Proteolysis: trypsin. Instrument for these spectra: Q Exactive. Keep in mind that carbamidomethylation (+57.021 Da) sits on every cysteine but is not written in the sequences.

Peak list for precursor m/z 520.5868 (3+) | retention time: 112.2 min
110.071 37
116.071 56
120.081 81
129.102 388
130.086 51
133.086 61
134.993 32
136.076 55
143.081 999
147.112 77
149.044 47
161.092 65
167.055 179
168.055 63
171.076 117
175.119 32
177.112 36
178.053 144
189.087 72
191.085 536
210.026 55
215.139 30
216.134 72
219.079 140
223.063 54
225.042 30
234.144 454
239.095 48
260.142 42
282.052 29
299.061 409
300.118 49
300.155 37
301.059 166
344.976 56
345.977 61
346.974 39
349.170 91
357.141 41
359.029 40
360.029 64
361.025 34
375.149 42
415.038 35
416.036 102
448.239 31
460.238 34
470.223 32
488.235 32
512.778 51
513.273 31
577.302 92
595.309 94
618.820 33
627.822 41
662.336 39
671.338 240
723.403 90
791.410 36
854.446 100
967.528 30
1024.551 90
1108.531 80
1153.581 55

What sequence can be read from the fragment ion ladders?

A precursor at m/z 520.5868 with charge 3+ means a neutral mass of 1558.739 Da.

For the y series, read from the C-terminus and start from water plus a proton (19.018):
y1 147.112: +128.094 = K
y2 234.144: +87.032 = S
y3 349.170: +115.026 = D
y4 448.239: +99.069 = V
y5 595.309: +147.070 = F
y6 723.403: +128.094 = K
y7 854.446: +131.043 = M
y8 967.528: +113.082 = L/I
y9 1024.551: +57.023 = G
y10 1153.581: +129.030 = E
Interval from the last y ion to the full peptide (MH+): 406.16 = a stretch that the mass alone does not identify

From these steps alone: [gap 406.16]EGLMKFVDSK. Read L as L or I.

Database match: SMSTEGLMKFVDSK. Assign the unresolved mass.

The gap of 406.16 is SMST, calculated 406.152.
Peptide mass: 1558.737 Da (calculated).

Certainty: confident
Peaks accounted for: 147.112 = y(1) +K; 234.144 = y(2) +S; 349.170 = y(3) +D; 448.239 = y(4) +V; 595.309 = y(5) +F; 723.403 = y(6) +K; 854.446 = y(7) +M; 967.528 = y(8) +L; 1024.551 = y(9) +G; 512.778 = y(9)++; 1153.581 = y(10) +E; 577.302 = y(10)++; 627.822 = y(11)++ +T; 671.338 = y(12)++ +S; 219.079 = b(2) +SM; 129.102 = y(1)-H2O; 130.086 = y(1)-NH3; 216.134 = y(2)-H2O; 618.820 = y(11)-H2O++; 662.336 = y(12)-H2O++; 191.085 = a(2); 300.155 = EGL internal; 375.149 = STEG internal; 120.081 = Imm-F